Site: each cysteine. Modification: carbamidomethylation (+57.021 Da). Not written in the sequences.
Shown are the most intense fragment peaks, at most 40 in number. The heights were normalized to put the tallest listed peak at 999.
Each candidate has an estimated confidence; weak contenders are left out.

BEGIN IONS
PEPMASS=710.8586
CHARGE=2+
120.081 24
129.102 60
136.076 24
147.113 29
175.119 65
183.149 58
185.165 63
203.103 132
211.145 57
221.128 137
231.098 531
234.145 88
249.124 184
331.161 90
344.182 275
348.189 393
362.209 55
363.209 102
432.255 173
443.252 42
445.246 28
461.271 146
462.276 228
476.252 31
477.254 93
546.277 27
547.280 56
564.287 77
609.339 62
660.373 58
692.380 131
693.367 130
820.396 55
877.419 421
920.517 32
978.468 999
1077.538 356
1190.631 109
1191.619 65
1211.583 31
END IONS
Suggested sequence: TELVTGCLDGSIR - near certain, 99%
Modified residues: only the fixed ones; Monoisotopic mass: 1419.7028 Da; Mass error: -0.1 ppm; Matched intensity: 57%; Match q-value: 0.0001; Organism: Trichoplusia ni
Interpreted peaks: 175.119 -> y1, 203.103 -> a2, 231.098 -> b2, 344.182 -> b3, 432.255 -> y4, 443.252 -> b4, 547.280 -> y5, 660.373 -> y6, 820.396 -> y7, 877.419 -> y8, 978.468 -> y9, 1077.538 -> y10, 1190.631 -> y11

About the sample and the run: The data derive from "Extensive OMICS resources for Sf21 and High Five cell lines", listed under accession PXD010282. The study's record names Spodoptera frugiperda and Trichoplusia ni. The sample: strain: High Five; material: cells; extract: tryptic peptides, high pH reversed-phase prefractionated; method: MaxQuant Andromeda peak list, HCD FTMS. The sample was digested using trypsin. Multiply charged fragments may be listed at their singly charged m/z, since the data were charge-deconvoluted.